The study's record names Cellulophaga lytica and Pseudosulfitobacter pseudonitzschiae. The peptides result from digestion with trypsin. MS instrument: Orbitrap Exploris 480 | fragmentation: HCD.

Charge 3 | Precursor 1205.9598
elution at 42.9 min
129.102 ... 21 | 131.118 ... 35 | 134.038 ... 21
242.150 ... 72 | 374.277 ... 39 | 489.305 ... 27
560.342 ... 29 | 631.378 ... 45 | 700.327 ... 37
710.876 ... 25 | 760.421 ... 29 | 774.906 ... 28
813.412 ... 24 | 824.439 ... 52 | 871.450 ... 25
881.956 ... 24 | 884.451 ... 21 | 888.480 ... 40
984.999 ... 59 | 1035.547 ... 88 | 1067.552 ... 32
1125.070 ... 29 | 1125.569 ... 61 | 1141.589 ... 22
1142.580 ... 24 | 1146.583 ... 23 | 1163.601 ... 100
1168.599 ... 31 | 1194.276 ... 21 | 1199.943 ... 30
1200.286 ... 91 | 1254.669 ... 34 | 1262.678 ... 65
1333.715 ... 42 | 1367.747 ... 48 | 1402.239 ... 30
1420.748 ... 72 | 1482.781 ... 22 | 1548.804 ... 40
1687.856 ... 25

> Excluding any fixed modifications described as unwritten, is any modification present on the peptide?
No, none.

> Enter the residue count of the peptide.
34 residues.

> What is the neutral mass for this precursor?
A neutral mass of 3614.858 Da follows from (m/z − 1.00728) × 3.

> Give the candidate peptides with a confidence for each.
LQGTNADIAKELIDNSGLDVQSAVQFQEAADKVK (firm, 99%)

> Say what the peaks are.
129.102 → y1-H2O
242.150 → b2
374.277 → y3
489.305 → y4
560.342 → y5
631.378 → y6
700.327 → b7
710.876 → y13²⁺
760.421 → y7
774.906 → y14²⁺
813.412 → b8
824.439 → y15²⁺
871.450 → y8-NH3
881.956 → y16²⁺
884.451 → b9
888.480 → y8
984.999 → b19²⁺
1035.547 → y9
1067.552 → y20²⁺
1125.569 → y32³⁺
1141.589 → b11
1146.583 → y10-NH3
1163.601 → y10
1168.599 → b23-H2O²⁺
1199.943 → p-H2O³⁺
1200.286 → p-NH3³⁺
1254.669 → b12
1262.678 → y11
1333.715 → y12
1367.747 → b13
1402.239 → y26²⁺
1420.748 → y13
1482.781 → b14
1548.804 → y14
1687.856 → y32²⁺